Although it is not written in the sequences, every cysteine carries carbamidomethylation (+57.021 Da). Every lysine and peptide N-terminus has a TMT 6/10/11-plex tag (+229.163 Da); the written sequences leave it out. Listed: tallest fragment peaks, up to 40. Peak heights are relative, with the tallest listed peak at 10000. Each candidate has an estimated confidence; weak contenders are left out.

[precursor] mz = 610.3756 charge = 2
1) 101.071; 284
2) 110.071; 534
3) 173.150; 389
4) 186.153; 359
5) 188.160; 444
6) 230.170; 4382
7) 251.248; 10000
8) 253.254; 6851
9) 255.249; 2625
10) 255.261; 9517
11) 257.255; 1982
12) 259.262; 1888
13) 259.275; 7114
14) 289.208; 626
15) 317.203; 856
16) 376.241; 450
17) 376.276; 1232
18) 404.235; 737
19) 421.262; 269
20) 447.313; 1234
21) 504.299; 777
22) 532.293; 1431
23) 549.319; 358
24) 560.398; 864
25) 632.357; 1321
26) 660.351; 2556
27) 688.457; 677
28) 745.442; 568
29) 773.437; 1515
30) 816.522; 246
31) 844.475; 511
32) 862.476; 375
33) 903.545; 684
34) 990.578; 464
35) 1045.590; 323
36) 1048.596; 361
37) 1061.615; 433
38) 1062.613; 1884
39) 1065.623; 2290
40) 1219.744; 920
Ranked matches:
  SSQQLAK, 95%
Elemental formula: C47[13C]8H96N12[15N]2O16
Precursor mass error: +2.3 ppm
Backbone bonds with an ion: 6 of 6
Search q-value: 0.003
Protein match: Uncharacterized protein (MGAL_10B026612, A0A8B6GEI5)
Precursor neutral mass: 1218.737 Da
Marked peaks:
Imm-Q: 101.071
cleaved tag: 230.170
a1: 289.208
b1: 317.203
a2: 376.241
y1: 376.276
b2: 404.235
y2: 447.313
a3: 504.299
b3: 532.293
y3: 560.398
a4: 632.357
b4: 660.351
y4: 688.457
a5: 745.442
b5: 773.437
y5: 816.522
b6: 844.475
y6: 903.545
parent: 1219.744

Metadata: Sampled organism(s): Mytilus galloprovincialis. Recorded for this sample: run type: fraction series; material: hemocytes; tmt mix: 5 control and 5 Vibrio splendidus infected pools; fraction: high pH fraction 5. Enzymatic digestion was performed using trypsin. Analysis was carried out on LTQ Orbitrap Elite.